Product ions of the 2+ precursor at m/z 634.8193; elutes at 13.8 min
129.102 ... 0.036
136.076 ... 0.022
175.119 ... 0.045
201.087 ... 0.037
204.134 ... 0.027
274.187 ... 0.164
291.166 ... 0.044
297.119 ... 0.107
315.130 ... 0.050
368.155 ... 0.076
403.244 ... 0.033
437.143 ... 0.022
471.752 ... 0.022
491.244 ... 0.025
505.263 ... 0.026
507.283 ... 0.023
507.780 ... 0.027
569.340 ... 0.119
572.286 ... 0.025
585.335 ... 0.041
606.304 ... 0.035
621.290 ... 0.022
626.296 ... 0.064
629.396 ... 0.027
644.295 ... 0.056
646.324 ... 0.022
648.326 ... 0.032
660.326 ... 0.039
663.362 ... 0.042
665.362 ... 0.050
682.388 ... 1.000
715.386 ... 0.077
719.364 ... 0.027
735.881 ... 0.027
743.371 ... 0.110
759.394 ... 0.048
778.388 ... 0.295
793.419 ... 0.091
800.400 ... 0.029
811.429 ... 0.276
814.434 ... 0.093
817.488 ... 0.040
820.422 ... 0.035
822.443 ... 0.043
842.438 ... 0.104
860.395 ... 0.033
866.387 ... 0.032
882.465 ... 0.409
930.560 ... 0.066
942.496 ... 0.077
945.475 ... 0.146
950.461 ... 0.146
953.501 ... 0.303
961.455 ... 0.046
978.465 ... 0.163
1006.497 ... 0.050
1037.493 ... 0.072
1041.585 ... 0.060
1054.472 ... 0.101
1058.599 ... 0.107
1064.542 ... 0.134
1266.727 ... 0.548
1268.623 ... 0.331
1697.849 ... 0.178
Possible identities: {"EGQAAEPPVDVR picked at isotope +1": "90%"}
Chemical formula: C53H86N16O20 | Calculated monoisotopic mass: 1266.6204 Da | Explained intensity: 42% | Order not shown by the fragments: E1-Q3, P8-D10
Peak assignments:
* 175.119 = y1
* 201.087 = int AE
* 274.187 = y2
* 297.119 = b3-H2O
* 315.130 = b3
* 368.155 = b4-H2O
* 585.335 = y5
* 665.362 = y6-NH3
* 682.388 = y6
* 793.419 = y7-H2O
* 811.429 = y7
* 882.465 = y8
* 953.501 = y9
* 1064.542 = y10-NH3

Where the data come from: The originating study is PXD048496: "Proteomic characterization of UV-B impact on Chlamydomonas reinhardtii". Sample source (organism): Chlamydomonas reinhardtii. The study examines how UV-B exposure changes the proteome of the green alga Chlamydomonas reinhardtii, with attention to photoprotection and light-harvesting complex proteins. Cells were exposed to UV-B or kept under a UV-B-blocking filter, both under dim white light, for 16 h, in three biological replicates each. Sample details: material: cells, membrane-enriched pellet; treatment: UV-B; time: 16 h; medium: High Salt Medium. enzyme=trypsin. Acquisition instrument: Q Exactive HF.